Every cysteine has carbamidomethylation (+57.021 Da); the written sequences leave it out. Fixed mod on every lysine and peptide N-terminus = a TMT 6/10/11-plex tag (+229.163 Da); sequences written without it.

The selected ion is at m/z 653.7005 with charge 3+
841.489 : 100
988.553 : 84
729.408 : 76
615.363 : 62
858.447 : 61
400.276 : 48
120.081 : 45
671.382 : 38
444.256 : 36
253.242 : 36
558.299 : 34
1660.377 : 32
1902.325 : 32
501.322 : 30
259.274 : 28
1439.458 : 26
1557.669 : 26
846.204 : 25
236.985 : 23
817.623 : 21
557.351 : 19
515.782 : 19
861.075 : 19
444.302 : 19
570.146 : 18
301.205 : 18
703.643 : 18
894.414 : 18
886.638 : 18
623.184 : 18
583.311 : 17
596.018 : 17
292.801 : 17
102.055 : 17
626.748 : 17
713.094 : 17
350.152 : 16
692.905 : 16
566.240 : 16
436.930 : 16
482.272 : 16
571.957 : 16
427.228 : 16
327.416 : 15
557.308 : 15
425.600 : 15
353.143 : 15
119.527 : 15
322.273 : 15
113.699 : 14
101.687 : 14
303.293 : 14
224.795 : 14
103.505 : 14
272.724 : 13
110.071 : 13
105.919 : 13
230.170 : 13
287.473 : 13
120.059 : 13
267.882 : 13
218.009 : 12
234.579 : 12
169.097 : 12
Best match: AVTNNELFGIINPATR (high, 99%)
Chemical formula: C84[13C]4H144N23[15N]O26 | Monoisotopic mass: 1958.0788 Da | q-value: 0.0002 | Order not fixed by the main ion series: G9-I10, P13-R16
Ions assigned:
841.489 : 100 = y8
988.553 : 84 = y9
729.408 : 76 = b5
615.363 : 62 = b4
858.447 : 61 = b6
400.276 : 48 = b2
120.081 : 45 = immonium F
671.382 : 38 = y6
444.256 : 36 = y4
253.242 : 36 = ?
558.299 : 34 = y5
1660.377 : 32 = ?
1902.325 : 32 = ?
501.322 : 30 = b3
259.274 : 28 = ?
1439.458 : 26 = ?
1557.669 : 26 = ?
846.204 : 25 = ?
236.985 : 23 = ?
817.623 : 21 = ?
557.351 : 19 = ?
515.782 : 19 = ?
861.075 : 19 = ?
444.302 : 19 = ?
570.146 : 18 = ?
301.205 : 18 = b1
703.643 : 18 = ?
894.414 : 18 = ?
886.638 : 18 = ?
623.184 : 18 = ?
583.311 : 17 = ?
596.018 : 17 = ?
292.801 : 17 = ?
102.055 : 17 = immonium E
626.748 : 17 = ?
713.094 : 17 = ?
350.152 : 16 = ?
692.905 : 16 = ?
566.240 : 16 = ?
436.930 : 16 = ?
482.272 : 16 = ?
571.957 : 16 = ?
427.228 : 16 = y4-NH3
327.416 : 15 = ?
557.308 : 15 = ?
425.600 : 15 = ?
353.143 : 15 = ?
119.527 : 15 = ?
322.273 : 15 = ?
113.699 : 14 = ?
101.687 : 14 = ?
303.293 : 14 = ?
224.795 : 14 = ?
103.505 : 14 = ?
272.724 : 13 = ?
110.071 : 13 = ?
105.919 : 13 = ?
230.170 : 13 = intact tag
287.473 : 13 = ?
120.059 : 13 = ?
267.882 : 13 = ?
218.009 : 12 = ?
234.579 : 12 = ?
169.097 : 12 = PA internal

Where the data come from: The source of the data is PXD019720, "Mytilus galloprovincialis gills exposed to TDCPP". Biological source: Mytilus galloprovincialis. The sample: run type: fraction series; material: gills; mixed conditions: control, solvent control (acetone) and TDCPP 10 µg/L at 7 and 28 days; extract: high pH reversed-phase peptide fraction; fraction: fraction 6. Protease used: trypsin. Instrument used: LTQ Orbitrap Elite.